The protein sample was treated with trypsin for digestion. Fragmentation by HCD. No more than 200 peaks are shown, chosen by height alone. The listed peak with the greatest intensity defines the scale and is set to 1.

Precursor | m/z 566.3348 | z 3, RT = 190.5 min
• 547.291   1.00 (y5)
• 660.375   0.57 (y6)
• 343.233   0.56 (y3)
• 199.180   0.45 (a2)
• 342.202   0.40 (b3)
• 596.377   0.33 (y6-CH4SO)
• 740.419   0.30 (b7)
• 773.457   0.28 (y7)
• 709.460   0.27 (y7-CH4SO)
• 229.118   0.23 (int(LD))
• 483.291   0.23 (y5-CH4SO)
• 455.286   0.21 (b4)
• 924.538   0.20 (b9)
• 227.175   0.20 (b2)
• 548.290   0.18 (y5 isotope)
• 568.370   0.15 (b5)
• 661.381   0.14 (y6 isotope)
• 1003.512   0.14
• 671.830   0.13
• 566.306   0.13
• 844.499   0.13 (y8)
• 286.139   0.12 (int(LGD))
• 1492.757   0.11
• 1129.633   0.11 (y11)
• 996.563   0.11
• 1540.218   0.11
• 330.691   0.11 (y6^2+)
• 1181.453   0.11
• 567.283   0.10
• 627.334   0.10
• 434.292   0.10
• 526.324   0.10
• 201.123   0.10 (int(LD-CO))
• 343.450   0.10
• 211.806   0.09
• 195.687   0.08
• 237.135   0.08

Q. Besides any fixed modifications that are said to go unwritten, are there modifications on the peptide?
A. Yes, it has oxidation on M13.

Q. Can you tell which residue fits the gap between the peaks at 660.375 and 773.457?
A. A difference of 113.082 is observed; it matches leucine or isoleucine (L/I), residue mass 113.084.

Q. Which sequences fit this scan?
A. LLDLLGDLALLGM[+15.9949]PVK - very high

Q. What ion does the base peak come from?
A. The ion at m/z 547.291 is y5, corresponding to the last 5 residues (GMPVK), charge 1+.

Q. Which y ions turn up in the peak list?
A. y3, y5, y6, y7, y8 and y11.

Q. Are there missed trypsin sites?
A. None were missed.

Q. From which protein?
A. Bifunctional enzyme LpxC/FabZ (lpxC/fabZ, Q8KBX0), residues 266 to 281.